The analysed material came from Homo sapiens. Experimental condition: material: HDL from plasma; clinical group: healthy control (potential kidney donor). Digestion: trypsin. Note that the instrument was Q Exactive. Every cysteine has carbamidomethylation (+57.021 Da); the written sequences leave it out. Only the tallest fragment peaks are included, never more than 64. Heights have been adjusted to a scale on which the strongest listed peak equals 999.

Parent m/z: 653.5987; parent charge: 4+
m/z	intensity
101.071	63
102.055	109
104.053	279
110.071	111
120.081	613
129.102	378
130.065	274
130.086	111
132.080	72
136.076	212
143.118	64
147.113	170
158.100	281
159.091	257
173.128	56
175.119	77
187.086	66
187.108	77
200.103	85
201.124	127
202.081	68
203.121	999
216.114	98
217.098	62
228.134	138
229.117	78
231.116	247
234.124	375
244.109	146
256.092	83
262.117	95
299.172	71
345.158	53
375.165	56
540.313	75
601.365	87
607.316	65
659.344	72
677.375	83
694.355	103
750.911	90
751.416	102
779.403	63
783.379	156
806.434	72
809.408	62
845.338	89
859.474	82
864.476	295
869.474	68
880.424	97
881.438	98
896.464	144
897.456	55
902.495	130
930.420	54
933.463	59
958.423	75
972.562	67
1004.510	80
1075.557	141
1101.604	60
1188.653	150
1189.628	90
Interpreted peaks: 147.113 -> y1 +K; 859.474 -> y7; 972.562 -> y8 +L; 1101.604 -> y9 +E; 659.344 -> y11 2+ +SE; 262.117 -> b2 +NF; 129.102 -> y1-H2O; 130.086 -> y1-NH3; 607.316 -> y10-NH3 2+; 244.109 -> b2-H2O; 234.124 -> a2; 101.071 -> Q immonium; 102.055 -> E immonium; 110.071 -> H immonium; 120.081 -> F immonium
Sequence: NFVASHIANILNSEELDIQDLKK, 0.90
PTMs: none
Elemental formula: C115H187N31O38
Monoisotopic mass: 2610.3653 Da
Precursor mass error: +0.1 ppm
Bond coverage: 6 of 22